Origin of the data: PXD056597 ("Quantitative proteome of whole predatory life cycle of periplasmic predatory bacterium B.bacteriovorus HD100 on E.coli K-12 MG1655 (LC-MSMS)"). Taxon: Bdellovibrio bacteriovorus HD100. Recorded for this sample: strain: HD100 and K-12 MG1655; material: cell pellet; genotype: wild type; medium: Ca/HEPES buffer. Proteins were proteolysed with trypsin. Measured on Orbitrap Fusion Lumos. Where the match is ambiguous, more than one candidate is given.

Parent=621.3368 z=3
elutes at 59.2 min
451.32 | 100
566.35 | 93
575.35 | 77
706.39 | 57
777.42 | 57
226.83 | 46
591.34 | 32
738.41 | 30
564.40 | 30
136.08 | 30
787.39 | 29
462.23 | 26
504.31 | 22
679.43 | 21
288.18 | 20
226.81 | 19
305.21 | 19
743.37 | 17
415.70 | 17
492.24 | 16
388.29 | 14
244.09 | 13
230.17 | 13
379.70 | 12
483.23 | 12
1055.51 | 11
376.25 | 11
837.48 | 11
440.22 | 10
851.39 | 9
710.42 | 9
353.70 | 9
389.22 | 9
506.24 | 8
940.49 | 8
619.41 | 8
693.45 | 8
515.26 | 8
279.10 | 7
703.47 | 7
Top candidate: (tmtpro)-AQAMAYDQIDK(tmtpro)
ID confidence: 0.99
Chemical formula: C69[13C]14H134N16[15N]4O25S | Precursor error: -0.8 ppm | Share of listed intensity explained: 55% | Bonds covered: 10 of 10 | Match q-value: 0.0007 | Protein: Elongation factor Tu (tuf, Q6MJ00) | Location: 42-52 | Neutral mass: 1860.989 Da | Order not shown by the fragments: none
Ion assignments: y1 +K(tmtpro) = 451.32 | y2 +D = 566.35 | y3 +I = 679.43 | b1 +(tmtpro)-A = 376.25 | b2 +Q = 504.31 | b3 +A = 575.35 | b4 +M = 706.39 | b5 +A = 777.42 | b6 +Y = 940.49 | b7 +D = 1055.51 | DQ internal = 244.09 | YD internal = 279.10 | Y immonium = 136.08 | whole tag = 305.21